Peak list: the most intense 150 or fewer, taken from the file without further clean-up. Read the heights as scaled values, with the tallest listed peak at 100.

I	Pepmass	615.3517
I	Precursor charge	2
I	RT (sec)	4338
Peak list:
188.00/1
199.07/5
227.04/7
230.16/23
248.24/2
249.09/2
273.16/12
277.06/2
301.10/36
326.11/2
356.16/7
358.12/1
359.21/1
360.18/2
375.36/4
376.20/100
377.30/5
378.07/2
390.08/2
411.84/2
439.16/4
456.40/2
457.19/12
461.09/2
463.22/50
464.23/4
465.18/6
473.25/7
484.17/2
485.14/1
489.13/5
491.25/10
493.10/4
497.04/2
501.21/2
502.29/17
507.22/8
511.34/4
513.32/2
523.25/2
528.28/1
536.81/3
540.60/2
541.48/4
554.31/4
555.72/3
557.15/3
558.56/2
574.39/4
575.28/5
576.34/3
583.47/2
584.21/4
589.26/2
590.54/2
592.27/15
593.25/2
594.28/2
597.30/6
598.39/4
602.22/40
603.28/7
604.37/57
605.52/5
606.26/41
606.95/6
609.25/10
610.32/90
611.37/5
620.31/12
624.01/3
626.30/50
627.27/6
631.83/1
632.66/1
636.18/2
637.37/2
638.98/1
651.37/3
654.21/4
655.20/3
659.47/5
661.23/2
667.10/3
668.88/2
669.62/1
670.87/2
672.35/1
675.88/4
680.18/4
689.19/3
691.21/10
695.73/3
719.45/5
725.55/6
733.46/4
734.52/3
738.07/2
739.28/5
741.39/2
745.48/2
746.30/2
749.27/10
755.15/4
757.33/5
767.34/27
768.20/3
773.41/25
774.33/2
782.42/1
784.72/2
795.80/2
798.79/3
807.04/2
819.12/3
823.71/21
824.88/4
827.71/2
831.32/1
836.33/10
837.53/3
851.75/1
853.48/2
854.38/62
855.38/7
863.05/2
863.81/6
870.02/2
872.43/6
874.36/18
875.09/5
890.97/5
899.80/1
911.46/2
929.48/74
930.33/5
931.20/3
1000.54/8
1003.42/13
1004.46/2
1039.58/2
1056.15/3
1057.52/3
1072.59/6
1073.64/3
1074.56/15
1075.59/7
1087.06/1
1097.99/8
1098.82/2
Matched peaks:
  376.20 y(1)+ +K[TMT6plex]
  463.22 y(2)+ +S
  626.30 y(3)+ +Y
  773.41 y(4)+ +M[Oxidation]
  929.48 y(6)+ +VG
  301.10 b(1)+ +[TMT6plex]-A
  457.19 b(3)+ +VG
  604.37 b(4)+ +M[Oxidation]
  767.34 b(5)+ +Y
  854.38 b(6)+ +S
  609.25 y(3)-NH3+
  439.16 b(3)-H2O+
  749.27 b(5)-H2O+
  836.33 b(6)-H2O+
  273.16 a(1)+
  606.26 prec-H2O++
  377.30 y(1)+ 13C
  464.23 y(2)+ 13C
  605.52 b(4)+ 13C
  627.27 y(3)+ 13C
  768.20 b(5)+ 13C
  774.33 y(4)+ 13C
  837.53 b(6)-H2O+ 13C
  855.38 b(6)+ 13C
  930.33 y(6)+ 13C
Sequence: [TMT6plex]-AVGM[Oxidation]YSK[TMT6plex]
Match confidence: high
Runners-up: n/a
Molecular formula: C49[13C]8H94N10[15N]2O15S; Theoretical neutral mass: 1228.6891 Da; Intensity explained: 49%; Order not fixed by the main ion series: V2-G3

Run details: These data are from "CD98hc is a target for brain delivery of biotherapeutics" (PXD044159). The biological material was derived from Homo sapiens. Brain capillaries lysed in DDM buffer, sonicated, reduced/alkylated, TCA-precipitated, LysC/trypsin digested, TMT 10-plex labelled, pooled, high-pH reversed-phase fractionated into 8 fractions; LC-MS2/MS3 on Orbitrap Fusion. The proteins underwent trypsin digestion. Spectra from Orbitrap Fusion, fragmentation method CID. Fragment m/z values are accurate only to about 0.5.